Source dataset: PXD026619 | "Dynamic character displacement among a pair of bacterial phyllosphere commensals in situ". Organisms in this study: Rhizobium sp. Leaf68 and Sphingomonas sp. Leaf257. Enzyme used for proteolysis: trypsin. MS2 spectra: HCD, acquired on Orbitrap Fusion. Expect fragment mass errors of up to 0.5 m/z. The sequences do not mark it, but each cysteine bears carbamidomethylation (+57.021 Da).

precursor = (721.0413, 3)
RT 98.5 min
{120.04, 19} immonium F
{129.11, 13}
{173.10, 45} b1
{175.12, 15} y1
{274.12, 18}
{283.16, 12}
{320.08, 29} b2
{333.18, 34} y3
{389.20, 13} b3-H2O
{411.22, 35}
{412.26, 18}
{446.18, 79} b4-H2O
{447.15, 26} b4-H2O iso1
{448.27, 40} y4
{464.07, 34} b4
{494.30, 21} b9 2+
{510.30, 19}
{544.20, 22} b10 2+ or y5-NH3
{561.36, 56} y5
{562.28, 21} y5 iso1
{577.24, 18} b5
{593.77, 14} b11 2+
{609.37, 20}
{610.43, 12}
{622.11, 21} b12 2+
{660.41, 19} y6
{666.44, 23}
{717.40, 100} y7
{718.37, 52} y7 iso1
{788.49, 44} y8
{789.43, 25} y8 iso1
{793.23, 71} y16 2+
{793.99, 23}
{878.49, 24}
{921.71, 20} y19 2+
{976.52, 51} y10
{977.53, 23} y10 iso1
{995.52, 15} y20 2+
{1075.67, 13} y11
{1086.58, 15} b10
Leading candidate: (+43.01)-EFSGLPANKVVGMAGVLDSAR
Probability correct: 0.90
Mass error: +1.1 ppm; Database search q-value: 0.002